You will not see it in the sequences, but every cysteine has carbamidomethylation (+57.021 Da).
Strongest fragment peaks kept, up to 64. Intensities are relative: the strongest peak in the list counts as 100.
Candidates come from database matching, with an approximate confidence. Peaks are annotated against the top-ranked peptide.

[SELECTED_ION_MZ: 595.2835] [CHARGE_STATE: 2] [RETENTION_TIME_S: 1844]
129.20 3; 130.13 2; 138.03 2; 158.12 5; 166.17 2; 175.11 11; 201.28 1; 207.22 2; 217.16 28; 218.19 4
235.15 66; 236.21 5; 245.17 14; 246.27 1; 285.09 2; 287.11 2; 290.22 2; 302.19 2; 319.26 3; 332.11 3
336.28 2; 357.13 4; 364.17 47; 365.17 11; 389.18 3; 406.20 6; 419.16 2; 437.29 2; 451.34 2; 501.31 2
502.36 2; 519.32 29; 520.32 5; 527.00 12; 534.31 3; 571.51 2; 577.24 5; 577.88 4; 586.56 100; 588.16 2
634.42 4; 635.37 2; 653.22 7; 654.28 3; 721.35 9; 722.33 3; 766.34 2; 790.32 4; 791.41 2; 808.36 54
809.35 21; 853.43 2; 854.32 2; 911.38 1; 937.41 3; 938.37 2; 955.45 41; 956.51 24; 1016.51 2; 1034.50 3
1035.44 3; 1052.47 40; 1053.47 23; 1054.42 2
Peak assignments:
- 158.12: y1-NH3
- 175.11: y1
- 217.16: b2-H2O
- 235.15: b2
- 245.17: y2-NH3
- 319.26: y3
- 364.17: b3-H2O
- 365.17: b3-H2O isotope
- 389.18: y4-NH3
- 406.20: y4
- 451.34: b4-H2O
- 501.31: y5-H2O
- 502.36: y5-NH3
- 519.32: y5
- 520.32: y5 isotope
- 527.00: y10++
- 586.56: prec-H2O++
- 634.42: y6
- 635.37: y6 isotope
- 653.22: b6-H2O
- 721.35: y7
- 722.33: y7 isotope
- 766.34: b7-H2O
- 790.32: y8-H2O
- 808.36: y8
- 809.35: y8 isotope
- 853.43: b8-H2O
- 937.41: y9-H2O
- 955.45: y9
- 956.51: y9 isotope
- 1034.50: y10-H2O
- 1052.47: y10
- 1053.47: y10 isotope
Top hit: HPFSSDISGSR
Match confidence: very strong, 99%
Modifications: none; Chemical formula: C50H76N16O18; Monoisotopic mass: 1188.5523 Da; Bond coverage: 9 of 10; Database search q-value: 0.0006; Measured neutral mass: 1188.552 Da; Order not shown by the fragments: G9-S10

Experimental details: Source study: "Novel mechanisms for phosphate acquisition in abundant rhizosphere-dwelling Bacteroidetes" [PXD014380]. The sample comes from Flavobacterium sp. 316. Proteolysis: trypsin. Instrument used: Orbitrap Fusion ETD. Low-resolution MS/MS; allow 0.5 m/z on fragment masses.